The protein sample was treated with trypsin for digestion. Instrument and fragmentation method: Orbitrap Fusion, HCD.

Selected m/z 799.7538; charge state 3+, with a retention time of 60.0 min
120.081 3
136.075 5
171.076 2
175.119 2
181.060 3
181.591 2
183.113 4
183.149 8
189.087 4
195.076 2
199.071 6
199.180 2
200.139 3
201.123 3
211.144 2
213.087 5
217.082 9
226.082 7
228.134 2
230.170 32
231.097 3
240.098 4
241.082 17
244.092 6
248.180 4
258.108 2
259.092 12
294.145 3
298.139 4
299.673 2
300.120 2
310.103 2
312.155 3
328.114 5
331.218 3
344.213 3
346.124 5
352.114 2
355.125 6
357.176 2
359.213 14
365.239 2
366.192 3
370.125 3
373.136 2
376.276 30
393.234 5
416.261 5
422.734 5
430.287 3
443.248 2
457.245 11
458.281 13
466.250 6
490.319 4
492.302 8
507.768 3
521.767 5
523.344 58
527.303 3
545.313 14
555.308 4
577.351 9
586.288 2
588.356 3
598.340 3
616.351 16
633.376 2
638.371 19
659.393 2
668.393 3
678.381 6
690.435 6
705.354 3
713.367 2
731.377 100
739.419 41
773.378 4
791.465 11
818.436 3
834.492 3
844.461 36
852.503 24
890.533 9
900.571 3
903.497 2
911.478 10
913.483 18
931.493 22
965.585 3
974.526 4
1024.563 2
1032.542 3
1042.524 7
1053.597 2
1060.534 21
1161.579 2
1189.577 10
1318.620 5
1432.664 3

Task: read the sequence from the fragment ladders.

The neutral mass calculated from the precursor m/z 799.7538 and charge 3+ is 2396.240 Da.

y series, read from the C-terminus, beginning at water plus a proton (19.018):
y1 376.276: +357.258 = K(+229.16)
y2 523.344: +147.068 = F
y3 638.371: +115.027 = D
y4 739.419: +101.048 = T
y5 852.503: +113.084 = L/I
y6 965.585: +113.082 = L/I
Going from the last y ion to the whole peptide (MH+): 1431.66 = a gap, left open

b series | from N-terminus | start H+ (1.007):
b1 359.213: +358.206 = E with the terminal +229.16
b2 458.281: +99.068 = V
b3 545.313: +87.032 = S
b4 616.351: +71.038 = A
b5 731.377: +115.026 = D
b6 844.461: +113.084 = L/I
b7 931.493: +87.032 = S
b8 1060.534: +129.041 = E
b9 1189.577: +129.043 = E
b10 1318.620: +129.043 = E
b11 1432.664: +114.044 = N

This spectrum was matched to (tmt)-EVSADLSEEENLLTDFK(tmt), which has a computed mass of 2396.236 Da. Note that the steps do not separate L from I.

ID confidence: very high
Peak assignments: b5 731.377 | y2 523.344 | y4 739.419 | b6 844.461 | whole tag 230.170 | y1 376.276 | y5 852.503 | b7 931.493 | b8 1060.534 | y3 638.371 | b7-H2O 913.483 | int(EE-H2O) 241.082 | b4 616.351 | b3 545.313 | b1 359.213 | b2 458.281 | int(EE) 259.092 | b9 1189.577 | int(SE) 217.082 | int(EN-H2O) 226.082 | b8-H2O 1042.524 | int(EN) 244.092 | int(EEN-H2O) 355.125 | int(SE-H2O) 199.071 | b10 1318.620 | int(SEE-H2O) 328.114 | int(SEE) 346.124 | int(LS-H2O) 183.113 | int(SE-CO) 189.087 | a8 1032.542 | int(EE-CO) 231.097 | int(LS) 201.123 | y6 965.585 | b11 1432.664 | a2 430.287 | immonium F 120.081 | a1 331.218 | int(NL-CO) 200.139 | b3-H2O 527.303 | b4-H2O 598.340 | y5-H2O 834.492 | a4 588.356 | int(NL) 228.134 | a7 903.497 | int(EEN) 373.136 | b5-H2O 713.367 | int(ENL) 357.176 | a9 1161.579 | int(LLTD) 443.248